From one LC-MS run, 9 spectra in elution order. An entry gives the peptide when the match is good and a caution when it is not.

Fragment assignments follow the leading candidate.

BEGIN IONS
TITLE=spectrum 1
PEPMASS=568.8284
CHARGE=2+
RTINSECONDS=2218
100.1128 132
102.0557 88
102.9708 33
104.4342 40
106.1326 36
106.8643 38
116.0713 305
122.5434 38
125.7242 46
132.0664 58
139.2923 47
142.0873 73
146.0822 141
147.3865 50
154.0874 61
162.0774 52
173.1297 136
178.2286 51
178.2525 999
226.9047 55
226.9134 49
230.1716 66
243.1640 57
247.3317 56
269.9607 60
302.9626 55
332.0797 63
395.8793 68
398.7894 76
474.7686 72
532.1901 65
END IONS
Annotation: none
Candidate: unassigned
Observed mass: 1135.642 Da

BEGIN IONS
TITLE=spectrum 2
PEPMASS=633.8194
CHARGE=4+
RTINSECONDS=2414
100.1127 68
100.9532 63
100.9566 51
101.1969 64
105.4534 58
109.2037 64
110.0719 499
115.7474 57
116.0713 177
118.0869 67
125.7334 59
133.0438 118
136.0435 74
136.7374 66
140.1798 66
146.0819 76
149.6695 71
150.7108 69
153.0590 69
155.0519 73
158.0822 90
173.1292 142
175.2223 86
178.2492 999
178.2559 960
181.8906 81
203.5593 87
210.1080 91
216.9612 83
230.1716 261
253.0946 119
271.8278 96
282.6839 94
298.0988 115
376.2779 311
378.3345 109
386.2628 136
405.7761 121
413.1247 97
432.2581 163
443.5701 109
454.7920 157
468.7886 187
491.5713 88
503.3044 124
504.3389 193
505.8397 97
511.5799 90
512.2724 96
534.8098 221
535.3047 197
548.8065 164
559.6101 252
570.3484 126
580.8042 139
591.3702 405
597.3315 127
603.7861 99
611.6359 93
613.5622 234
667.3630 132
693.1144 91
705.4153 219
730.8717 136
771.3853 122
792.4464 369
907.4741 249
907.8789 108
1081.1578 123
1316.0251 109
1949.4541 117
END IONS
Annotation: y_1 (376.2779) | y_2 (504.3389) | y_3 (591.3702) | y_4 (705.4153) | y_5 (792.4464) | y_6 (907.4741) | b_3^2 (432.2581) | b_5^2 (580.8042) | b_7^3 (443.5701) | int C[+57.0215]HD (413.1247) | imm. H (110.0719) | imm. C(cam) (133.0438) | intact tag (230.1716)
Candidate: [+229.1629]-K[+229.1629]M[+15.9949]EHC[+57.0215]PAC[+57.0215]HDSNSQK[+229.1629], 99%
Monoisotopic mass: 2531.2288 Da
Intensity explained: 28%
Protein match: CsoR family transcriptional regulator (Dhaf_3728, B8FRI4)
Species: Desulfitobacterium hafniense
Observed mass: 2531.248 Da

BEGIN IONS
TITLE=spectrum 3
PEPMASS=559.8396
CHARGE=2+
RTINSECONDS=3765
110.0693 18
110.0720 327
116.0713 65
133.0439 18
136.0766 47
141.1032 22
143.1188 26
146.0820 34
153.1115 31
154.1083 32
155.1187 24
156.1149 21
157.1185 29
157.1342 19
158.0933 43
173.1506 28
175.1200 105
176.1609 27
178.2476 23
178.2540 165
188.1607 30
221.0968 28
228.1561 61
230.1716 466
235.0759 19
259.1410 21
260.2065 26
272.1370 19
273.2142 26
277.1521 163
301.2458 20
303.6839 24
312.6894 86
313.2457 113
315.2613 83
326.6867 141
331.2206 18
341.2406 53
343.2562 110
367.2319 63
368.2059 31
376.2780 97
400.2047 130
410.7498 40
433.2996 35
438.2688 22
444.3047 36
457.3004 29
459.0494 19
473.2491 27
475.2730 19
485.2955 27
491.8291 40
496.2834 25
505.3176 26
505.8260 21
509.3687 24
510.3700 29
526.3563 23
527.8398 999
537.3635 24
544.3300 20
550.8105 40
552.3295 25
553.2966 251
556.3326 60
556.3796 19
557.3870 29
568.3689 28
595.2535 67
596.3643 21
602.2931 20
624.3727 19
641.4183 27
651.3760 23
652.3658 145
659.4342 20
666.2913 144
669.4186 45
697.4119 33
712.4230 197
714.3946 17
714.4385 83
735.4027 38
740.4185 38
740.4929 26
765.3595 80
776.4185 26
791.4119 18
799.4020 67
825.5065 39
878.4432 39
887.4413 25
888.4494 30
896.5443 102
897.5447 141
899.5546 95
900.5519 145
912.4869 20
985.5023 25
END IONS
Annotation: y_1 (175.1200) | y_2 (331.2206) | y_3 (444.3047) | y_6 (776.4185) | b_1 (343.2562) | b_2 (457.3004) | y_1-NH3 (158.0933) | y_6-CH4SO (712.4230) | a_1 (315.2613) | precursor-CH4SO^2 (527.8398) | intact tag (230.1716)
Candidate: [+229.1629]-INAM[+15.9949]LRR, 45%
Observed mass: 1117.665 Da

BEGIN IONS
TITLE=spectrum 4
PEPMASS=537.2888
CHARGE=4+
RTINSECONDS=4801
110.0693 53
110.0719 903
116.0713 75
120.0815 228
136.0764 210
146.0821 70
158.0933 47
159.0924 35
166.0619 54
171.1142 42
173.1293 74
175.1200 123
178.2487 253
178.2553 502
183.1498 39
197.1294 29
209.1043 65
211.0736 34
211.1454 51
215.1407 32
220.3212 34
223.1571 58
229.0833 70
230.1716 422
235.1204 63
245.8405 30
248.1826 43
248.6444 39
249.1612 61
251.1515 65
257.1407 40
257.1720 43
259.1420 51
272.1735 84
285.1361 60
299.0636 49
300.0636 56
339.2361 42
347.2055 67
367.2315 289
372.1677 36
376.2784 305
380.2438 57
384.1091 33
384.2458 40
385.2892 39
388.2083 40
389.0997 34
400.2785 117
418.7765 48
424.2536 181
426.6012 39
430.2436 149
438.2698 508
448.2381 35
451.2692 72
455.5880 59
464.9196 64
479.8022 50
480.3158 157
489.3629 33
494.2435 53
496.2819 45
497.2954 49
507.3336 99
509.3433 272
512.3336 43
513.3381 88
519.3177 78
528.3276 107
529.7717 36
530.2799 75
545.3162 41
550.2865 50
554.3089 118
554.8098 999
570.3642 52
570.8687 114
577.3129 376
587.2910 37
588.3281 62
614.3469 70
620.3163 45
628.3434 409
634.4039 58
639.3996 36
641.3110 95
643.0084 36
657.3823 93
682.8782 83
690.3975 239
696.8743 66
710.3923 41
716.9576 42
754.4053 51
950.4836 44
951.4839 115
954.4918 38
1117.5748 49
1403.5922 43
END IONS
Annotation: y_1 (175.1200) | y_3 (347.2055) | y_4 (494.2435) | y_5 (641.3110) | b_4^2 (497.2954) | b_5^2 (554.8098) | b_6^2 (628.3434) | b_7^2 (696.8743) | b_7^3 (464.9196) | y_1-NH3 (158.0933) | y_2-NH3 (259.1420) | y_4-CH4SO (430.2436) | y_5-CH4SO (577.3129) | y_6-CH4SO (690.3975) | imm. H (110.0719) | imm. F (120.0815) | imm. Y (136.0764) | intact tag (230.1716)
Candidate: [+229.1629]-K[+229.1629]YNEDFHLFM[+15.9949]ATR, 90%
Monoisotopic mass: 2145.1083 Da
Intensity explained: 41%
Protein match: DNA gyrase subunit A (gyrA, B8FXX1)
Species: Desulfitobacterium hafniense
Observed mass: 2145.126 Da

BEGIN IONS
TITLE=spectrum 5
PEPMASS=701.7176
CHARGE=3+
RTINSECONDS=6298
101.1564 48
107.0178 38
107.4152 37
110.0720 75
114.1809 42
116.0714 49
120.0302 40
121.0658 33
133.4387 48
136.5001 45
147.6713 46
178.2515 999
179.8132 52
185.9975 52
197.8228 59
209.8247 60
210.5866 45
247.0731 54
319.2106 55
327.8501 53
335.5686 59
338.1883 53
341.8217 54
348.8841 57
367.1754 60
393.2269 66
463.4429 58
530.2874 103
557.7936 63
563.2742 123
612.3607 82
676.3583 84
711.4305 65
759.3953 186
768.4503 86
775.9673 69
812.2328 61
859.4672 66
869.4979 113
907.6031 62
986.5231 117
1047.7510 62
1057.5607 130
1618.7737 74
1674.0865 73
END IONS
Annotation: y_3 (393.2269) | y_4 (530.2874) | y_6 (759.3953) | y_8 (986.5231) | y_9 (1057.5607) | b_3 (563.2742) | b_4 (676.3583) | b_4-CH4SO (612.3607) | b_5-CH4SO (711.4305) | b_6-CH4SO (768.4503) | b_7-CH4SO (869.4979) | int TQH (367.1754) | imm. H (110.0720)
Candidate: [+229.1629]-M[+15.9949]GELVGTLAQVTQHFAR, 90%
Monoisotopic mass: 2102.1145 Da
Intensity explained: 33%
Protein match: ATP-dependent helicase/nuclease subunit A (addA, B8FXD7)
Species: Desulfitobacterium hafniense
Observed mass: 2102.131 Da

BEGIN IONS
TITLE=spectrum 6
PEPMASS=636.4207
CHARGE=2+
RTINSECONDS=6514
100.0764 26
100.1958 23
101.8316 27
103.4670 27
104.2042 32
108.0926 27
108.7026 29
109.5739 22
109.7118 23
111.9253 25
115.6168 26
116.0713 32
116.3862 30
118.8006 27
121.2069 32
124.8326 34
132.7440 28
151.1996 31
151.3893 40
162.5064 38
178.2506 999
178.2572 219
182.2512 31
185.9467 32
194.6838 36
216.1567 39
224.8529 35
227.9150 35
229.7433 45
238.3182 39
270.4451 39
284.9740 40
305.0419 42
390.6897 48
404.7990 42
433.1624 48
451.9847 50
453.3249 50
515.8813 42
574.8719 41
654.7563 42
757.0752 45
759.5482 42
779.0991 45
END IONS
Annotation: none
Candidate: unassigned
Observed mass: 1270.827 Da

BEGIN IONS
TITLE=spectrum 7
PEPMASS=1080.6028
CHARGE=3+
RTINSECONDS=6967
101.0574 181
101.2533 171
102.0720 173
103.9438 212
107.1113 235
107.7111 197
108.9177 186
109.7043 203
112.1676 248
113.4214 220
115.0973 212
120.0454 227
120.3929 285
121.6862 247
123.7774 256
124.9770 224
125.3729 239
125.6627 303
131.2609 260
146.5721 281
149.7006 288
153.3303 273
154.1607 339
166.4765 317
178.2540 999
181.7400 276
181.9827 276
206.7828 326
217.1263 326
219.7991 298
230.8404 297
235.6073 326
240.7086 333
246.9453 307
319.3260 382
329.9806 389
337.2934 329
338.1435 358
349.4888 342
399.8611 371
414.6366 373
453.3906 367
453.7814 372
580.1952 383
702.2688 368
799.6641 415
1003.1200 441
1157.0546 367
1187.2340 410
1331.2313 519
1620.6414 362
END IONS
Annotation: none
Candidate: no peptide assigned
Observed mass: 3238.787 Da

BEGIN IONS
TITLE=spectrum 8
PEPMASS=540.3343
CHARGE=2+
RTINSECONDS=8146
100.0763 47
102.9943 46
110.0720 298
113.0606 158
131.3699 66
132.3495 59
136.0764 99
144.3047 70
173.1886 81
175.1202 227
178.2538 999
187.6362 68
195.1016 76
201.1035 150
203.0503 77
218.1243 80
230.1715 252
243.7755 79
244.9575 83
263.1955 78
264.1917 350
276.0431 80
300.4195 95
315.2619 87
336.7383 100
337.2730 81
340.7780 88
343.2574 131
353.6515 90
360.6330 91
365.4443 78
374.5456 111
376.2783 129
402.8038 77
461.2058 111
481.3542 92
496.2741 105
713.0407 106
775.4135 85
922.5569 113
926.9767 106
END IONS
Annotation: none
Candidate: unassigned
Observed mass: 1078.654 Da

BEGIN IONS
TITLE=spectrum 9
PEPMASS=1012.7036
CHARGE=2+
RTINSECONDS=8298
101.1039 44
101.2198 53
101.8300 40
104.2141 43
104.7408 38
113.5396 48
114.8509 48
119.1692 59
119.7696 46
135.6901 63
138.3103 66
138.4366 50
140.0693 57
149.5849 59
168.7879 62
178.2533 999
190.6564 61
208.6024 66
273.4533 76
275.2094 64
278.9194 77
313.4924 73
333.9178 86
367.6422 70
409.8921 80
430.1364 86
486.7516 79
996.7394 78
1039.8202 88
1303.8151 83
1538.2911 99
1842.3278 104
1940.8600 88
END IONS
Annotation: none
Candidate: unidentified
Observed mass: 2023.393 Da

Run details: Source organism: Desulfitobacterium hafniense DCB-2. Recorded for this sample: strain: DCB-2; material: cells; extract: OFF-Gel peptide fraction; fraction: 09. The digestion used trypsin. How were the spectra acquired? On Orbitrap Fusion Lumos, using HCD.